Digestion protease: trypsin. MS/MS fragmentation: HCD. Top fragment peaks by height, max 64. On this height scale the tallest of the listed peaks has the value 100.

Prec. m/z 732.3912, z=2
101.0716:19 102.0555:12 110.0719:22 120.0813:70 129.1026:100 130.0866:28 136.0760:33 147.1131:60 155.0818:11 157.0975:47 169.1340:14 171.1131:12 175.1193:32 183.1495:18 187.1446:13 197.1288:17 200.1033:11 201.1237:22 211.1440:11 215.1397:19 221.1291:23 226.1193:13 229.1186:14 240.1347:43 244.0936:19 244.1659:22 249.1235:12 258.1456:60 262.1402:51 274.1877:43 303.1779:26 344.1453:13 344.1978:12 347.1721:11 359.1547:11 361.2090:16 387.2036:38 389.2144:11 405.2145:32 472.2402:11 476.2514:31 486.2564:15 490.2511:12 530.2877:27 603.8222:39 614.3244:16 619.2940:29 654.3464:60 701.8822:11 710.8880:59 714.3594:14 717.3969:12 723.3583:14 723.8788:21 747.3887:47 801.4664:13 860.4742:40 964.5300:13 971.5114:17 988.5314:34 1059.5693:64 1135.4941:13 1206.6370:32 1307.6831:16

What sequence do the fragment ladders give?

Precursor neutral mass is 1462.768 Da (m/z 732.3912, charge state 2+).

For the y series, read from the C-terminus and start from water plus a proton (19.018):
y1 147.1131: +128.0953 = K
y2 262.1402: +115.0271 = D
y3 361.2090: +99.0688 = V
y4 490.2511: +129.0421 = E
y5 619.2940: +129.0429 = E
y6 747.3887: +128.0947 = K
y7 860.4742: +113.0855 = L/I
y8 988.5314: +128.0572 = Q
y9 1059.5693: +71.0379 = A
y10 1206.6370: +147.0677 = F
y11 1307.6831: +101.0461 = T
Going from the last y ion to the whole peptide (MH+): 156.09 = a gap (could be R, or G + V, in either order)

For the b series, read from the N-terminus and start from a proton (1.007):
b(n) 157.0975: +156.0902 = a gap (could be R, or G + V, in either order)
b(n) 258.1456: +101.0481 = T
b(n) 405.2145: +147.0689 = F
b(n) 476.2514: +71.0369 = A
b(n) 717.3969: +241.1455 = a gap (could be L/I + Q, in either order)

Reading, N- to C-terminus: (156.0902 Da)TFAQLKEEVDK (unresolved stretches are given as masses). Each L may be isoleucine.

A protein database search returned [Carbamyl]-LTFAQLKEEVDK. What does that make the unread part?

The gap of 156.0902 is [Carbamyl]-L, calculated 156.090.
The whole peptide comes to 1462.767 Da, against 1462.768 measured.

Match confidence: 0.99
Fragment assignments:
101.0716: imm(Q)
102.0555: imm(E)
120.0813: imm(F)
129.1026: a1
130.0866: y1-NH3
147.1131: y1
157.0975: b1
200.1033: int(AQ)
201.1237: int(EV-CO)
221.1291: int(TF-CO)
229.1186: int(EV)
240.1347: b2-H2O
249.1235: int(TF)
258.1456: b2
262.1402: y2
344.1453: int(EVD)
347.1721: int(FAQ)
361.2090: y3
387.2036: b3-H2O
405.2145: b3
472.2402: y4-H2O
476.2514: b4
486.2564: y8-NH3^2
490.2511: y4
530.2877: y9^2
603.8222: y10^2
619.2940: y5
654.3464: y11^2
717.3969: b6
723.8788: precursor-NH3^2
747.3887: y6
860.4742: y7
971.5114: y8-NH3
988.5314: y8
1059.5693: y9
1206.6370: y10
1307.6831: y11